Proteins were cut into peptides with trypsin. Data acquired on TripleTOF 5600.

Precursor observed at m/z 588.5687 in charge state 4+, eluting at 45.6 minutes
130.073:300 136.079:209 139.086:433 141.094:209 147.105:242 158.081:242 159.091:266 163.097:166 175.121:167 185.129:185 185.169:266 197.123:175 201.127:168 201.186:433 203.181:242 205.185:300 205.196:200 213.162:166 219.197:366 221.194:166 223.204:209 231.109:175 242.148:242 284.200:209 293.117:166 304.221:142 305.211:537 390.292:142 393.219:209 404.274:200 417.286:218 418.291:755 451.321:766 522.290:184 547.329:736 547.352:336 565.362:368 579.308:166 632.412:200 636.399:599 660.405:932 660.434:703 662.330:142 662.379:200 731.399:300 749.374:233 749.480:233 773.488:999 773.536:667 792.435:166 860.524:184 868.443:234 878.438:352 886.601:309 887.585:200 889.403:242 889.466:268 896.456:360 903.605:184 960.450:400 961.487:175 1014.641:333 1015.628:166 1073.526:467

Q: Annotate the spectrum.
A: 175.121 y1, 393.219 y3, 889.403 y7, 960.450 y8, 1073.526 y9, 418.291 b1, 547.329 b2, 896.456 b5, 878.438 b5-18, 390.292 a1, 305.211 whole tag

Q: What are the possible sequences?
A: [iTRAQ8plex]-IEDSFVIAVLAEETHAFR (0.99)

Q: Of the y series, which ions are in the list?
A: y1, y3, y7, y8 and y9.

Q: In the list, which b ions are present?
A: b1, b2 and b5.